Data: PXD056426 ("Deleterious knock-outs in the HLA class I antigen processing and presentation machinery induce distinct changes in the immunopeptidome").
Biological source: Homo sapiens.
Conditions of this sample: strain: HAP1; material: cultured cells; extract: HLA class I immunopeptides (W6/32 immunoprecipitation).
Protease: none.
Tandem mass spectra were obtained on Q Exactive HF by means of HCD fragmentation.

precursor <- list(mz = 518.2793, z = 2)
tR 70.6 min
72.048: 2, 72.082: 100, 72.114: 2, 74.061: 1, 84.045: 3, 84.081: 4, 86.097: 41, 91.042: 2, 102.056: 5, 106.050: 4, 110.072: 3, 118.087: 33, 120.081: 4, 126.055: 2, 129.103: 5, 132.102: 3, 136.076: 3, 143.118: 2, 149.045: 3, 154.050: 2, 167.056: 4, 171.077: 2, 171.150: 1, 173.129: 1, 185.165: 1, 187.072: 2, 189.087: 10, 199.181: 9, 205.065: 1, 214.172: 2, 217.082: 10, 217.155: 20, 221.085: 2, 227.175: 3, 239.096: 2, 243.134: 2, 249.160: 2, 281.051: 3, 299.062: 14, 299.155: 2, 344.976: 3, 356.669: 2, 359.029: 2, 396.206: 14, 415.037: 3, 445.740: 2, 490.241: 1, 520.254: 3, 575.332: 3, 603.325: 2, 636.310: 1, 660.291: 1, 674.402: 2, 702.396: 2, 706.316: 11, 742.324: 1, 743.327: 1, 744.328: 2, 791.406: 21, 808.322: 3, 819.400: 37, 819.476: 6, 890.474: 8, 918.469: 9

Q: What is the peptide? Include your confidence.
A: SEFREGIVV [99%]

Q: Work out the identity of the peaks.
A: 72.082 [imm(V)]; 84.045 [imm(E-H2O)]; 86.097 [imm(L/I)]; 102.056 [imm(E)]; 118.087 [y1]; 120.081 [imm(F)]; 187.072 [int. EG]; 189.087 [a2]; 217.082 [b2]; 217.155 [y2]; 490.241 [int. FREG]; 520.254 [b4]; 706.316 [b6]; 791.406 [a7]; 819.400 [b7]; 819.476 [y7]; 890.474 [a8]; 918.469 [b8]